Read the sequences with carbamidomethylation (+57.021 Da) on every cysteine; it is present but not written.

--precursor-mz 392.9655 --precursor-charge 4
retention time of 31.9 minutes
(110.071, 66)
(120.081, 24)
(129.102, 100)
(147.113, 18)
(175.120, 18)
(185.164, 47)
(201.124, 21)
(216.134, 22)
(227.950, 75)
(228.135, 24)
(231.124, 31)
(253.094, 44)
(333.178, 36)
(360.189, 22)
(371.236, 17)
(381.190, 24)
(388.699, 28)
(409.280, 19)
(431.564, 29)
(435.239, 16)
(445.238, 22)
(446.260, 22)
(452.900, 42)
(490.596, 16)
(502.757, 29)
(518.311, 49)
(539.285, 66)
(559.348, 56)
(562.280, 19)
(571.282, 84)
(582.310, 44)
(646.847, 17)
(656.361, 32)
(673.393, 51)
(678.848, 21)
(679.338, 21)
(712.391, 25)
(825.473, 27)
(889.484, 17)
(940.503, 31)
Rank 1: VISKHDLGHFM(ox)LR
Reliability: 99%
Error: +2.3 ppm
Backbone bonds with an ion: 10 of 12
Observed mass: 1567.833 Da
Peak annotations: 571.28 y9(2+); 110.07 imm(H); 539.29 y9-64(2+); 518.31 y4-64; 185.16 a2; 582.31 y4; 452.90 y11(3+); 940.50 y8-64; 502.76 y8(2+); 388.70 y6(2+); 825.47 y7-64; 712.39 y6-64; 381.19 y9(3+); 120.08 imm(F); 360.19 y5(2+); 445.24 y7(2+); 678.85 y11(2+); 562.28 y9-18(2+); 175.12 y1; 646.85 y11-64(2+); 889.48 y7; 435.24 y3; 490.60 y12(3+)

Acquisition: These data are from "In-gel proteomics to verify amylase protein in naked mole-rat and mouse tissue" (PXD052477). The study covers Mus musculus and Heterocephalus glaber. Tissue homogenized in RIPA, SDS-PAGE, gel bands (22-65 kDa) excised, reduced, alkylated, trypsin digested, StageTip cleanup; nanoLC C18 on Orbitrap Exploris 480 with FAIMS (-40/-60 V), DDA top 12. Conditions of this sample: extract: in-gel tryptic digest. Digestion: trypsin. Tandem mass spectra were obtained on Orbitrap Exploris 480 by means of HCD fragmentation.